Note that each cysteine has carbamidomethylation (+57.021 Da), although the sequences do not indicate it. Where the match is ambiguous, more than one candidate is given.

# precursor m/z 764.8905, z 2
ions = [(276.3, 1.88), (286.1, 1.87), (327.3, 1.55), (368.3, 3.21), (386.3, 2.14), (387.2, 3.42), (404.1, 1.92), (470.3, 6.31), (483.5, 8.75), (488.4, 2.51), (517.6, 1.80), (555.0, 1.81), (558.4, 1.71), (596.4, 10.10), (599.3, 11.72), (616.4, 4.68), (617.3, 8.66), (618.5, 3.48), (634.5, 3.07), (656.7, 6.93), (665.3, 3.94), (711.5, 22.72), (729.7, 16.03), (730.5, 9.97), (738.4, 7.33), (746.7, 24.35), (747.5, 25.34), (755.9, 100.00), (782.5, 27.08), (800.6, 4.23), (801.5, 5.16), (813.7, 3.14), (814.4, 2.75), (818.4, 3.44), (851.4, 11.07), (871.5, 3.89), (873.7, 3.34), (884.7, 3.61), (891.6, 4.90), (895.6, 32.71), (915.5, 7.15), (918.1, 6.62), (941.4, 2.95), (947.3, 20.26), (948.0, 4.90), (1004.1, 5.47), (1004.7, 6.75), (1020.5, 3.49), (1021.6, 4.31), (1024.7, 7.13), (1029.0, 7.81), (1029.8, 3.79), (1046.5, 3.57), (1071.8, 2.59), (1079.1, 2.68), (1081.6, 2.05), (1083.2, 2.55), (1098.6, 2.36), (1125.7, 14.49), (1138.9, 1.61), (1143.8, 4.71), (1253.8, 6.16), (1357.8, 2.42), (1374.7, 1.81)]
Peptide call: QFQTELADIDNVK[Label:13C(6)15N(2)] (prob. 99%)
Formula: C60[13C]6H105N15[15N]2O24 | Precursor mass error: +0.3 ppm | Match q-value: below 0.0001 | Taxon: Staphylococcus aureus | Measured neutral mass: 1527.766 Da | Stretches of unproven order: Q1-F2, N11-V12
Fragment assignments: 276.3 (b2) | 368.3 (y3) | 386.3 (b3-H2O) | 387.2 (b3-NH3) | 483.5 (y4) | 488.4 (b4-NH3) | 596.4 (y5) | 616.4 (b5-H2O) | 617.3 (b5-NH3) | 618.5 (b5-NH3 iso1) | 711.5 (y6) | 747.5 (b6) | 755.9 (p-H2O++) | 782.5 (y7) | 800.6 (b7-H2O) | 801.5 (b7-NH3) | 818.4 (b7) | 895.6 (y8) | 915.5 (b8-H2O) | 1024.7 (y9) | 1046.5 (b9) | 1125.7 (y10) | 1253.8 (y11) | 1357.8 (b12-NH3) | 1374.7 (b12)

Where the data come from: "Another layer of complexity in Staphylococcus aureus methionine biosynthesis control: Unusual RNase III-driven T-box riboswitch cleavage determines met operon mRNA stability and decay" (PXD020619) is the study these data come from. The biological material was derived from Staphylococcus aureus subsp. aureus str. Newman. Sample conditions: strain: Newman; material: cells; medium: chemically defined medium without methionine; treatment: methionine addition after methionine deprivation; dose: 10 mM methionine. Protein digestion was performed with trypsin. The fragment scans are low resolution (about ±0.5 m/z).